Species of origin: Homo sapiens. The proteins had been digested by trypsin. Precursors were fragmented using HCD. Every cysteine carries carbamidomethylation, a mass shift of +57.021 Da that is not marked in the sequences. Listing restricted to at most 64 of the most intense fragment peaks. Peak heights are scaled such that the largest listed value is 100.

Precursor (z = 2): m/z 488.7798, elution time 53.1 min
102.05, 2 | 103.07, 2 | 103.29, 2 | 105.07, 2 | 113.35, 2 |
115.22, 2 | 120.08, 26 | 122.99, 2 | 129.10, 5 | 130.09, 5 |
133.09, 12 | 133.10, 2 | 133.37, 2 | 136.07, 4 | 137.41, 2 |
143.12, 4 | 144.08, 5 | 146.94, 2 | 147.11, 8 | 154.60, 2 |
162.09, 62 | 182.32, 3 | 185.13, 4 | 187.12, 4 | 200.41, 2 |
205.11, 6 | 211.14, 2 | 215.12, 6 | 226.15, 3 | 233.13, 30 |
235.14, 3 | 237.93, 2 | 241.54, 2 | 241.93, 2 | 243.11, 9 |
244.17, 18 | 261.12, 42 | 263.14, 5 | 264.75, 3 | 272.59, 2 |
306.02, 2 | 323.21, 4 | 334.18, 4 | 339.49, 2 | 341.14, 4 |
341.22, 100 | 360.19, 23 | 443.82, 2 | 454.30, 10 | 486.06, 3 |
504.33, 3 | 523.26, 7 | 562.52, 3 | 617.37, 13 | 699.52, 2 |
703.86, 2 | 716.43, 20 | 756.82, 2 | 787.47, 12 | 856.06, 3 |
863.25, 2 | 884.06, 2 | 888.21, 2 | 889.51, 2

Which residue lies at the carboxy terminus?
Lysine [K].

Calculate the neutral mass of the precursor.
Computed: 975.545 Da. Method: (m/z − 1.00728) × 2.

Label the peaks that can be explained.
120.08 [imm. F] | 129.10 [y1-H2O] | 130.09 [y1-NH3] | 136.07 [imm. Y] | 147.11 [y1] | 162.09 [a1] | 211.14 [internal-LP] | 226.15 [y2-H2O] | 233.13 [a2] | 235.14 [internal-VY-CO] | 243.11 [b2-H2O] | 244.17 [y2] | 261.12 [b2] | 263.14 [internal-VY] | 323.21 [y3-H2O] | 341.22 [y3] | 360.19 [b3] | 454.30 [y4] | 523.26 [b4] | 617.37 [y5] | 716.43 [y6] | 787.47 [y7]

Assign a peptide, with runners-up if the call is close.
- (ac)-FAVYLPPK | high